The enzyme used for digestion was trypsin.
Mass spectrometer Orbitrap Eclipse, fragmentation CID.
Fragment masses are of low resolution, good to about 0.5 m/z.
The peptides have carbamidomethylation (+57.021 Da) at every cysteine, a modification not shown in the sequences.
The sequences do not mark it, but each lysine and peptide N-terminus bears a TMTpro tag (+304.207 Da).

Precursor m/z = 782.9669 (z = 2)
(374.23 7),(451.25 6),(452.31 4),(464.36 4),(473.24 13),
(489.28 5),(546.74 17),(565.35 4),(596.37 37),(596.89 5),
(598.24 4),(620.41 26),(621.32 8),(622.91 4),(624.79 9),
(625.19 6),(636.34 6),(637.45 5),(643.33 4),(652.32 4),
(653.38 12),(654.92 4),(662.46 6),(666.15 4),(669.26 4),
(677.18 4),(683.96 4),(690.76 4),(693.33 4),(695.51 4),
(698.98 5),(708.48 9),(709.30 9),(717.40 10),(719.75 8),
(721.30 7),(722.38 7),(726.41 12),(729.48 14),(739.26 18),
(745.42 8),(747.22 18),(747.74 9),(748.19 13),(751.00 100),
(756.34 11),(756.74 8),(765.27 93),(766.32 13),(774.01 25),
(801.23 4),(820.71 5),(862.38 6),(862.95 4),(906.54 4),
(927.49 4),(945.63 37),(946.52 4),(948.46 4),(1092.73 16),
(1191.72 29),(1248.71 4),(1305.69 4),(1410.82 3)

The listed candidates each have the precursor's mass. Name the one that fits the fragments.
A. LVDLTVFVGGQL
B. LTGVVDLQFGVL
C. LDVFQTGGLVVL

A

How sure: confident, 99%
Marked peaks: 374.23 -> y4; 473.24 -> y5; 620.41 -> y6; 621.32 -> y6 isotope; 745.42 -> b4; 774.01 -> precursor-H2O++; 945.63 -> b6; 946.52 -> b6 isotope; 1092.73 -> b7; 1191.72 -> b8; 1248.71 -> b9; 1305.69 -> b10